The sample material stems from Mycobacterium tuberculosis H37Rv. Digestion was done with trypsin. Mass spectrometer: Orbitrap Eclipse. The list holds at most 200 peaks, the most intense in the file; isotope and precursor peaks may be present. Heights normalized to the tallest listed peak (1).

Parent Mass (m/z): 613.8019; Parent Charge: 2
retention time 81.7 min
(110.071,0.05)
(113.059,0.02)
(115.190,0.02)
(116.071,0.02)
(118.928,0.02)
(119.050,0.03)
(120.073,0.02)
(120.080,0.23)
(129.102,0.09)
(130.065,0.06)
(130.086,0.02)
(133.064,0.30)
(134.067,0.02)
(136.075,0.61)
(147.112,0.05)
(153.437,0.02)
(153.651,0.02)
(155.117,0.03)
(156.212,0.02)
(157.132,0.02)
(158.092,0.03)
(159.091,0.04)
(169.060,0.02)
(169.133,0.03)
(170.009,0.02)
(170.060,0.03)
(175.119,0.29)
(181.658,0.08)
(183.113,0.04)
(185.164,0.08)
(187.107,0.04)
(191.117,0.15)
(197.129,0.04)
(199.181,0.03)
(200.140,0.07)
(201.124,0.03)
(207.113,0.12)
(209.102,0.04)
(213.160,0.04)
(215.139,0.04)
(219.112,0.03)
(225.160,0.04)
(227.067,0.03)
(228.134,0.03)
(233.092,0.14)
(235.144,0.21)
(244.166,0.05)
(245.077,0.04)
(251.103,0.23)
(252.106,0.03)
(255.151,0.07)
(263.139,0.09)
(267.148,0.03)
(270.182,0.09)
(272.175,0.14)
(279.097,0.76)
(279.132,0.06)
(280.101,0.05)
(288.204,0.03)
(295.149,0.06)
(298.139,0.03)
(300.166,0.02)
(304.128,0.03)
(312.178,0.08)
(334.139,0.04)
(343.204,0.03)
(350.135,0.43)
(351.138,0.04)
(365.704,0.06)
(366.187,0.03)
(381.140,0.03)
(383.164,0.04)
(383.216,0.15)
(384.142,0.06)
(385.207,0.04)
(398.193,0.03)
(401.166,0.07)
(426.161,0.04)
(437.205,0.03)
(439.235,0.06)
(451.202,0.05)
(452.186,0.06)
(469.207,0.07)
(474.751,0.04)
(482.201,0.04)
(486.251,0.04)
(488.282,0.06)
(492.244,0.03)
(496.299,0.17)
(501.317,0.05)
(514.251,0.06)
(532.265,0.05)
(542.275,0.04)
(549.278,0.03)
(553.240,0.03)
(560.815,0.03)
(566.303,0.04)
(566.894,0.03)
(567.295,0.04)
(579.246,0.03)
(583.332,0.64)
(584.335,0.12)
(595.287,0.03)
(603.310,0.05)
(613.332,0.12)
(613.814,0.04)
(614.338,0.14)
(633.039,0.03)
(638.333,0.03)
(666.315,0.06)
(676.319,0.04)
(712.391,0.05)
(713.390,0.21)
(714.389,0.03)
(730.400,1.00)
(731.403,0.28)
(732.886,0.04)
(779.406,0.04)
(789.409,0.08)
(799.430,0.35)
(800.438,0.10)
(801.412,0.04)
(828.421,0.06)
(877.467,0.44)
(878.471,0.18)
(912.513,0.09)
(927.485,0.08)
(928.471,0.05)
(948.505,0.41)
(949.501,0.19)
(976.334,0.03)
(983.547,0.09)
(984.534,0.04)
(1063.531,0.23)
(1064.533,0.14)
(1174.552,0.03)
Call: YDAFFSLAHR (99%)
Chemical formula: C58H79N15O15
Monoisotopic mass: 1225.5880 Da
Mass error: +1.0 ppm
Matched intensity: 58%
Source protein: Cyclopropane mycolic acid synthase 1 (cmaA1, P9WPB7)
Position in protein: 147-156
Neutral mass: 1225.589 Da
Peak labels: 110.071: immonium H; 120.080: immonium F; 136.075: immonium Y; 158.092: y1-NH3; 175.119: y1; 183.113: int(SL-H2O); 191.117: int(AF-CO); 201.124: int(SL); 209.102: int(AH); 219.112: int(AF); 251.103: a2; 252.106: a2 iso1; 279.097: b2; 280.101: b2 iso1; 295.149: y2-NH3; 312.178: y2; 334.139: int(DAF); 350.135: b3; 351.138: b3 iso1; 365.704: y6 2+; 366.187: y3-NH3; 383.216: y3; 439.235: y7 2+; 474.751: y8 2+; 496.299: y4; 532.265: y9 2+; 566.303: y5-NH3; 583.332: y5; 584.335: y5 iso1; 712.391: y6-H2O; 730.400: y6; 731.403: y6 iso1; 877.467: y7; 878.471: y7 iso1; 948.505: y8; 949.501: y8 iso1; 1063.531: y9; 1064.533: y9 iso1